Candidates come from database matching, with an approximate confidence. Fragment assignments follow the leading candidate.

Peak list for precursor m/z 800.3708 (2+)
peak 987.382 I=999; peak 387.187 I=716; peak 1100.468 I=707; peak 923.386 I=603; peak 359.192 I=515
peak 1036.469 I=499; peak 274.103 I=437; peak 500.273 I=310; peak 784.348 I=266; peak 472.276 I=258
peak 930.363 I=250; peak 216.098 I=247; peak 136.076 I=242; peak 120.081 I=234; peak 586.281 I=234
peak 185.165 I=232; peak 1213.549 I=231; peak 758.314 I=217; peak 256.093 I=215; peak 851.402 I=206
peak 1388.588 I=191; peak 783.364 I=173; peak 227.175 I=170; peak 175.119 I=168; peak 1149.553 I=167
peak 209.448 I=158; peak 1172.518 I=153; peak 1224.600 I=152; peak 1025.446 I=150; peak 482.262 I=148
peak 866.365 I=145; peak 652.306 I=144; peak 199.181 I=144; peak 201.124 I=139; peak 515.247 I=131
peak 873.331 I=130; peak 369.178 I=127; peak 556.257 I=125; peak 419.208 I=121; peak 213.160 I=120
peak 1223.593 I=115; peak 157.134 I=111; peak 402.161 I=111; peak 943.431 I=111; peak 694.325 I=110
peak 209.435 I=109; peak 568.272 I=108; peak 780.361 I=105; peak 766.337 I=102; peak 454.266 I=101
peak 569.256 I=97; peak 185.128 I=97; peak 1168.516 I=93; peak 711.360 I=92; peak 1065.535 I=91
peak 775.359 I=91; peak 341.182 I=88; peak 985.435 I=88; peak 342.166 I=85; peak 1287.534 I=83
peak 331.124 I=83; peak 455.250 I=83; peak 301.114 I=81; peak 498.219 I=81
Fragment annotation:
175.119 y1 +R
556.257 y4 +YM(+15.99)A
758.314 y6 +SD
873.331 y7 +N(+0.98)
930.363 y8 +G
987.382 y9 +G
1100.468 y10 +L
1213.549 y11 +I
274.103 b3 +GTD
387.187 b4 +I
500.273 b5 +I
866.365 y8-CH4SO
923.386 y9-CH4SO
1036.469 y10-CH4SO
1149.553 y11-CH4SO
256.093 b3-H2O
369.178 b4-H2O
482.262 b5-H2O
359.192 a4
472.276 a5
136.076 Imm-Y
Candidates:
- GTDIILGGN(+0.98)SDYM(+15.99)AR - almost certain
Precursor mass error: +1.5 ppm
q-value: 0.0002
Organism: Synechocystis sp.
Measured neutral mass: 1598.727 Da
Order not shown by the fragments: G1-D3, S10-D11, Y12-A14

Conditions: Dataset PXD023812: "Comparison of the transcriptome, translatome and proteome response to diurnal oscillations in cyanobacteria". Sample from Synechocystis sp. PCC 6803 substr. GT-I. Proteins were subjected to digestion with trypsin. Instrument: Q Exactive HF, HCD.